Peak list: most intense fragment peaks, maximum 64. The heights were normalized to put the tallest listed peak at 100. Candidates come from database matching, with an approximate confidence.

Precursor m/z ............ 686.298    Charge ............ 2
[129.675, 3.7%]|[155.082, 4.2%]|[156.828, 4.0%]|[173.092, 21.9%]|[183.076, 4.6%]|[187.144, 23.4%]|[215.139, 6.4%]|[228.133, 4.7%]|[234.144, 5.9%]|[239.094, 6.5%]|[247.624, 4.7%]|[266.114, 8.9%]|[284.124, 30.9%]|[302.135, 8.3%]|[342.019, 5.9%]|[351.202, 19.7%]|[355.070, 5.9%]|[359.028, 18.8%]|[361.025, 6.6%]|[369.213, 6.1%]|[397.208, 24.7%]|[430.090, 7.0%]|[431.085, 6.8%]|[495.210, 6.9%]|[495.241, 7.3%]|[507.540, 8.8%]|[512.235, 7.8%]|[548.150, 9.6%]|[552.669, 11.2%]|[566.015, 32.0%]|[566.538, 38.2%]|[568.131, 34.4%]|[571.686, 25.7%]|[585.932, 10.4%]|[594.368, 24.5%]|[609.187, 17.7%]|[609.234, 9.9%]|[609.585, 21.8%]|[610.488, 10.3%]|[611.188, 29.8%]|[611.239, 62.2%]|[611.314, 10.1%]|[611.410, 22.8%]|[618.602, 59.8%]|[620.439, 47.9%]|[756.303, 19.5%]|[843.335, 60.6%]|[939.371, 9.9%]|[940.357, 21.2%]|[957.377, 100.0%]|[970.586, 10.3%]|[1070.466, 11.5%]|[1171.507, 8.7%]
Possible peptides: {"EATINSDEDYSK": 0.99}
Mods: none
Monoisotopic mass: 1370.5838 Da
Share of listed intensity explained: 35%
Bonds covered: 8 of 11
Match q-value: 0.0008
Source protein: Uncharacterized protein (SS50377_16353, V6LHL0)
Protein's organism: Spironucleus salmonicida
Observed mass: 1370.581 Da
Fragment ions: a2 = 173.092 | b2-H2O = 183.076 | y2 = 234.144 | b3-H2O = 284.124 | b3 = 302.135 | y3 = 397.208 | y4-NH3 = 495.210 | y4 = 512.235 | y6 = 756.303 | y7 = 843.335 | y8-H2O = 939.371 | y8-NH3 = 940.357 | y8 = 957.377 | y9 = 1070.466 | y10 = 1171.507

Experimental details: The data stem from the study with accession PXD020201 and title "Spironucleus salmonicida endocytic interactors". Species sampled: Spironucleus salmonicida. Sample details: extract: native anti-HA co-immunoprecipitation eluate. Enzyme used for proteolysis: trypsin. The peptides were measured on Orbitrap Fusion Lumos.